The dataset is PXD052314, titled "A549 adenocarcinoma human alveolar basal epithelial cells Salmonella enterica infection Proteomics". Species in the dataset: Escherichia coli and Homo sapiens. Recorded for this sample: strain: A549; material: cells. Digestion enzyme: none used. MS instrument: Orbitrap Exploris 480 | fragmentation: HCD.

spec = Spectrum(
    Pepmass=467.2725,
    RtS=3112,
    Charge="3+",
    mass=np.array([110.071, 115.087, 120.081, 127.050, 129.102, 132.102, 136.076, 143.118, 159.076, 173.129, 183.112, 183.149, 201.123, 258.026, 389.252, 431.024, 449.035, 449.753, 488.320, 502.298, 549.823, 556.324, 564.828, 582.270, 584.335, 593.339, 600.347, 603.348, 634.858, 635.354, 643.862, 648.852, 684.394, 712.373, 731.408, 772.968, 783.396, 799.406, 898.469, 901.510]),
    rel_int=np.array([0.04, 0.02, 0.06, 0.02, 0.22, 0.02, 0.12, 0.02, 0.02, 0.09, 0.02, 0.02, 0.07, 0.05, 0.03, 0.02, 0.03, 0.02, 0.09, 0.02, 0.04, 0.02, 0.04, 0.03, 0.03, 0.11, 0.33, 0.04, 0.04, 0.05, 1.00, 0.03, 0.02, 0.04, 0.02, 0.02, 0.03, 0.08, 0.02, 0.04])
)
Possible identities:
1. ISAARGLQDVLRT - confident
Modifications: none; Chemical formula: C59H106N20O19; Calculated monoisotopic mass: 1398.7943 Da; Residues the ladder does not order: A4-R5, L11-T13
Fragment assignments: {"y3": 389.252, "y4": 488.320, "y5": 603.348, "y6": 731.408, "y8": 901.510, "y10²⁺": 564.828, "y11²⁺": 600.347, "y12²⁺": 643.862, "b2": 201.123, "b6": 556.324, "y12-H2O²⁺": 634.858, "y12-NH3²⁺": 635.354, "b2-H2O": 183.112, "a2": 173.129, "int(SA)": 159.076}